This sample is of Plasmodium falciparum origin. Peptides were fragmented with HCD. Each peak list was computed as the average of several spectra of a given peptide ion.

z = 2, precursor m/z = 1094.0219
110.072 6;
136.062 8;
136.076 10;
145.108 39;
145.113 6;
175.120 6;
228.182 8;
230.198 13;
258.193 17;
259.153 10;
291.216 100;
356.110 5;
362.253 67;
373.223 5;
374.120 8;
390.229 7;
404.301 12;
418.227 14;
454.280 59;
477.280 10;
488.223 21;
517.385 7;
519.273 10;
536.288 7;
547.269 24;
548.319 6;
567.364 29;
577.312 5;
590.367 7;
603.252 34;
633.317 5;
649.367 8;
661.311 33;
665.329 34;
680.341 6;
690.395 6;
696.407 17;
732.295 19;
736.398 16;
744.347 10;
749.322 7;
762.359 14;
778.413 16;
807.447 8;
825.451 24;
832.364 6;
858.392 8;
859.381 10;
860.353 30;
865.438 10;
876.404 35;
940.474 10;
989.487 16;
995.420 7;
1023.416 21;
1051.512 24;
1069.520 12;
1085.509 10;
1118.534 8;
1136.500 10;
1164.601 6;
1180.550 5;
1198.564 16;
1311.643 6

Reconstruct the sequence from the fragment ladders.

Charge 2+ and m/z 1094.0219 put the neutral mass of the precursor at 2186.029 Da.

Start at 19.018 (water plus a proton) and follow the y series from the C-terminus:
y1 291.216: +272.198 = K(+144.10)
y2 454.280: +163.064 = Y
y3 567.364: +113.084 = L/I
y4 696.407: +129.043 = E
y5 825.451: +129.044 = E
y6 940.474: +115.023 = D
y7 1069.520: +129.046 = E
y8 1198.564: +129.044 = E
y9 1311.643: +113.079 = L/I
From the final y ion to the whole peptide (MH+): 875.39 = an unresolved gap

Here is the b series, read from the N-terminus and starting from a proton (1.007):
b1 258.193: +257.186 = L/I with the terminal +144.10
b? 418.227: +160.034 = a mass that would fit C + G
b? 547.269: +129.042 = E
b? 661.311: +114.042 = N
b? 762.359: +101.048 = T
b? 876.404: +114.045 = N
b? 989.487: +113.083 = L/I
b? 1118.534: +129.047 = E

Sequence with mass gaps: (itraq4)-L{160.034}ENTNLEEDEELYK(itraq4). Leu and Ile weigh the same, so both are written L.

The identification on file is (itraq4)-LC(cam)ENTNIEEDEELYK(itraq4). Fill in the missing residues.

160.034 = C(cam) (calculated 160.031)
The peptide's calculated mass is 2186.029 Da.

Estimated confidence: 99%
Assigned peaks: 136.076 = imm Y, 145.108 = tag ion, 230.198 = a1, 258.193 = b1, 291.216 = y1, 356.110 = EED-18 internal, 374.120 = EED internal, 390.229 = a2, 418.227 = b2, 454.280 = y2, 519.273 = a3, 547.269 = b3, 567.364 = y3, 633.317 = a4, 661.311 = b4, 696.407 = y4, 744.347 = b5-18, 762.359 = b5, 807.447 = y5-18, 825.451 = y5, 858.392 = b6-18, 859.381 = b6-17, 876.404 = b6, 940.474 = y6, 989.487 = b7, 1051.512 = y7-18, 1069.520 = y7, 1085.509 = parent-17^2, 1118.534 = b8, 1180.550 = y8-18, 1198.564 = y8, 1311.643 = y9